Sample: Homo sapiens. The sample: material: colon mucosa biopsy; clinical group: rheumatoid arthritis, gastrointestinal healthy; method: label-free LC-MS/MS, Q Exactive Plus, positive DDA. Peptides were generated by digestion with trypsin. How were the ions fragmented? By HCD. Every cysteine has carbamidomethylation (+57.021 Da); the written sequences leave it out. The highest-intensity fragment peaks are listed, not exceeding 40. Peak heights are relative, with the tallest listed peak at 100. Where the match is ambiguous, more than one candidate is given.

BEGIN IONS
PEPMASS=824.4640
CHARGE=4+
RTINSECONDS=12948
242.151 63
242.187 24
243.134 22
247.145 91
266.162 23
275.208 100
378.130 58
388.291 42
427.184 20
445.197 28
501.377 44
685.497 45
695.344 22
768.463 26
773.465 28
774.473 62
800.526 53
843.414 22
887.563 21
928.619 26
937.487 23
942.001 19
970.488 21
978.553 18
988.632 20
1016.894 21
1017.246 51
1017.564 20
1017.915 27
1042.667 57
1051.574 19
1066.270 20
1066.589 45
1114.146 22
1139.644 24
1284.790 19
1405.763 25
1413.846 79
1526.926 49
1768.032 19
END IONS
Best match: VFDDLTLHKTDLEIQIEELNKDLALLKK - probable, 90%
Chemical formula: C149H248N36O47
Monoisotopic mass: 3293.8123 Da
Backbone bonds with an ion: 12 of 27
Observed mass: 3293.827 Da
Order taken from the database: V1-F2, D4-Q15, E18-L19, L23-A24
Fragment assignments:
- 275.208: y2
- 247.145: b2
- 1413.846: y12
- 242.151: int IQ
- 378.130: int FDD
- 1042.667: y9
- 800.526: y7
- 1526.926: y13
- 685.497: y6
- 501.377: y4
- 388.291: y3
- 928.619: y8
- 242.187: int LK
- 266.162: int HK
- 243.134: int LE
- 1016.894: y26³⁺
- 1284.790: y11
- 1051.574: b9-H2O
- 978.553: y25³⁺